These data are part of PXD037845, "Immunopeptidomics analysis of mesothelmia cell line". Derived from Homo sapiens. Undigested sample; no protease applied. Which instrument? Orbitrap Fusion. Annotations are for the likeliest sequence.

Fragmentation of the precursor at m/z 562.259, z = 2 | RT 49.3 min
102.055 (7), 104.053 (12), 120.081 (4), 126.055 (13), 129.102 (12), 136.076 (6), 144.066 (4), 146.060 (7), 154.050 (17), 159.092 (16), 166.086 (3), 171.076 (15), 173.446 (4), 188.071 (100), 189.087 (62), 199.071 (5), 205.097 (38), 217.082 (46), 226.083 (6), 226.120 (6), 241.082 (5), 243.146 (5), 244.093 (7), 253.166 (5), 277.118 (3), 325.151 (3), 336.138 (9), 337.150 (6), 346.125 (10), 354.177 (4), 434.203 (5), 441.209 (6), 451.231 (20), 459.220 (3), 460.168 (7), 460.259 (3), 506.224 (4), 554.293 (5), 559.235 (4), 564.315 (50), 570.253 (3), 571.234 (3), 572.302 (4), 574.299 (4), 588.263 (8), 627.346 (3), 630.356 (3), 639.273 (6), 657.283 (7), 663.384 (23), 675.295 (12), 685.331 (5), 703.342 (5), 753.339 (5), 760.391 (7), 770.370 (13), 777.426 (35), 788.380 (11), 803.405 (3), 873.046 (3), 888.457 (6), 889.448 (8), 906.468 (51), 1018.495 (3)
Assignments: 205.10 = y1 +W, 336.14 = y2 +M, 217.08 = b2 +SE, 346.13 = b3 +E, 460.17 = b4 +N, 588.26 = b5 +K, 675.30 = b6 +S, 788.38 = b7 +L, 199.07 = b2-H2O, 570.25 = b5-H2O, 571.23 = b5-NH3, 657.28 = b6-H2O, 770.37 = b7-H2O, 189.09 = a2, 459.22 = int(ENKS), 460.26 = int(KSLM), 102.06 = E immonium, 104.05 = M immonium, 159.09 = W immonium
Peptide matches:
- SEENKSLMW [0.99]
Formula: C48H74N12O17S
Matched intensity: 36%
Bond coverage: 7 of 8
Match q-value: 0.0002
Protein: Oxysterol-binding protein-related protein 5 (OSBPL5, Q9H0X9)
Species: Homo sapiens
Precursor neutral mass: 1122.503 Da